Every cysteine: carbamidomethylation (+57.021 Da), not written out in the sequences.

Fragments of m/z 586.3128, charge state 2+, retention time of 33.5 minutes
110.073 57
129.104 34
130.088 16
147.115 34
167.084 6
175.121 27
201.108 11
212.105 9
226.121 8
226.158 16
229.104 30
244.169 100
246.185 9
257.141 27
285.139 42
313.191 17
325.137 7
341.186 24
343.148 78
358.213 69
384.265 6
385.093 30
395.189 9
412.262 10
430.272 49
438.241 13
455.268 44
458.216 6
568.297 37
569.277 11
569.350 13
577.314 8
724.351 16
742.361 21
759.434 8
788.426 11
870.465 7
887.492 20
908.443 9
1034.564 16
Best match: HFQETVPSVK (prob. 90%)
Precursor mass error: +6.6 ppm; Bond coverage: 6 of 9; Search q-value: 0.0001; Neutral mass: 1170.611 Da
Ions assigned:
110.073,immonium H
129.104,y1-H2O
130.088,y1-NH3
147.115,y1
246.185,y2
257.141,a2
285.139,b2
395.189,b3-H2O
412.262,y4-H2O
430.272,y4
577.314,parent-H2O^2
724.351,b6-H2O
742.361,b6
759.434,y7
870.465,y8-NH3
887.492,y8
908.443,b8-H2O
1034.564,y9

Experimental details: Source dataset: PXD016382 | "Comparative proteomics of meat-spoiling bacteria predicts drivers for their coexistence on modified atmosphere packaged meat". Experimental condition: material: bacterial cells; medium: meat simulation medium; time: exponential growth phase. Enzymatic digestion was performed using trypsin. The spectra come from Q Exactive HF-X, and fragmentation was by HCD.